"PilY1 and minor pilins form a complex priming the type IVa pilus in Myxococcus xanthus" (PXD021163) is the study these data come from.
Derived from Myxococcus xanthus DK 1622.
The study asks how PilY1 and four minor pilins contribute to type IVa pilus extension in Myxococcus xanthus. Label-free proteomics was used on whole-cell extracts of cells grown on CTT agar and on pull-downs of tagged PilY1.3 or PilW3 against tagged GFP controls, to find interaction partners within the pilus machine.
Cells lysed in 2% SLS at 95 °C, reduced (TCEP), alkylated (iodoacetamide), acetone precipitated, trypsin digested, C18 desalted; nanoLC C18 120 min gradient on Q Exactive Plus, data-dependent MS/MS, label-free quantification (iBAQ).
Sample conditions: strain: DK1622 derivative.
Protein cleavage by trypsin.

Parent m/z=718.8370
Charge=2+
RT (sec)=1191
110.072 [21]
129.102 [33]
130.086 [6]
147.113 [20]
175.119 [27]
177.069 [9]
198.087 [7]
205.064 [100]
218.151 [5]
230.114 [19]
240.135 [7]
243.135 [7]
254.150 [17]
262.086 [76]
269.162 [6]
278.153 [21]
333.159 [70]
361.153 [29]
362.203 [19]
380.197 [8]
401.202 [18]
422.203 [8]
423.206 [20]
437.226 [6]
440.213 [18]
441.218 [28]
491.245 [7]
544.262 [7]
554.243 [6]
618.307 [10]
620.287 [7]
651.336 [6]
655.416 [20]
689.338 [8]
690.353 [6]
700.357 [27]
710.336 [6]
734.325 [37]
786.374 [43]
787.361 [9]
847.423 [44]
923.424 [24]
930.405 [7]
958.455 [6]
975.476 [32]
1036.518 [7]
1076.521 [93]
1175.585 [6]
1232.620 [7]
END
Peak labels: 147.11 -> y1 +K, 218.15 -> y2 +A, 362.20 -> y4 +SG, 491.25 -> y5 +E, 620.29 -> y6 +E, 734.33 -> y7 +N, 847.42 -> y8 +L, 975.48 -> y9 +Q, 1076.52 -> y10 +T, 1175.59 -> y11 +V, 1232.62 -> y12 +G, 205.06 -> b2 +M(ox)G, 262.09 -> b3 +G, 361.15 -> b4 +V, 129.10 -> y1-H2O, 130.09 -> y1-NH3, 958.46 -> y9-NH3, 198.09 -> b3-CH4SO, 177.07 -> a2, 333.16 -> a4, 230.11 -> int(TQ)
Peptide matches:
  M(ox)GGVTQLNEESGAK | secure, 99%
Elemental formula: C57H97N17O24S
Precursor error: -1.3 ppm
Matched intensity: 61%
Bond coverage: 11 of 13
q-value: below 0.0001
Organism: Myxococcus xanthus
Precursor neutral mass: 1435.659 Da